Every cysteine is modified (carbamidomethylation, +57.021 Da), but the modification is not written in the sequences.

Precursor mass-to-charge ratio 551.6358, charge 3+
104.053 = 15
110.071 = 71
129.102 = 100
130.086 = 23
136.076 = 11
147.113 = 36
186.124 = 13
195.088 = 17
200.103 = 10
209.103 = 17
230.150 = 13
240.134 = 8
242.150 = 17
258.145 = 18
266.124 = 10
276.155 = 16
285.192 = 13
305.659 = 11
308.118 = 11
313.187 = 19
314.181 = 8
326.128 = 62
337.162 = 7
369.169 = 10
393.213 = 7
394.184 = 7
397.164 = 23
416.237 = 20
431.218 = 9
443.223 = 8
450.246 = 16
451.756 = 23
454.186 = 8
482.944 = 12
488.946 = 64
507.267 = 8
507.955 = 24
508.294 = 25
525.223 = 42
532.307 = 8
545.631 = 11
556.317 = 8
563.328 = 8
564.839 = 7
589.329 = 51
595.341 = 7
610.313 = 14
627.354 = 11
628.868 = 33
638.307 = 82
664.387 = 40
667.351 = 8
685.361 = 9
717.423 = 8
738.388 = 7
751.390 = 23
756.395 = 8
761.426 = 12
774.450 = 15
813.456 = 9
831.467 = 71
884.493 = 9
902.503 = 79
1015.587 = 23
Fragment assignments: 147.113: y1, 276.155: y2, 532.307: y5, 589.329: y6, 717.423: y7, 774.450: y8, 831.467: y9, 416.237: y9(2+), 902.503: y10, 451.756: y10(2+), 1015.587: y11, 508.294: y11(2+), 564.839: y12(2+), 628.868: y14(2+), 664.387: y15(2+), 488.946: y16(3+), 761.426: y17(2+), 507.955: y17(3+), 326.128: b3, 397.164: b4, 454.186: b5, 525.223: b6, 638.307: b7, 751.390: b8, 129.102: y1-18, 130.086: y1-17, 258.145: y2-18, 813.456: y9-18, 884.493: y10-18, 308.118: b3-18, 431.218: b10-18(2+), 369.169: a4, 610.313: a7, 545.631: precursor-18(3+), 186.124: int GK, 195.088: int GH, 200.103: int AGA, 209.103: int HA, 242.150: int GAI, 266.124: int GHA, 313.187: int AGAI, 314.181: int AGGK, 337.162: int HAGA, 104.053: immonium M, 110.071: immonium H
Plausible peptides:
* MGHAGAIIAGGKGGAKEK (confidence 99%)
Modified residues: none
Elemental formula: C70H121N23O21S
Monoisotopic mass: 1651.8828 Da
Cleavages seen: 15 of 17
Species: Homo sapiens
Precursor neutral mass: 1651.886 Da
Order not fixed by the main ion series: G14-K16

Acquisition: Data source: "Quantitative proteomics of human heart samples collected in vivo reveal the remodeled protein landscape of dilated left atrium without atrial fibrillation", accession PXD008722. Species: Homo sapiens. Sample details: material: right atrium biopsy; clinical group: mitral valve regurgitation; fraction: 1. The protein sample was treated with trypsin for digestion. Spectra from Q Exactive, fragmentation method HCD.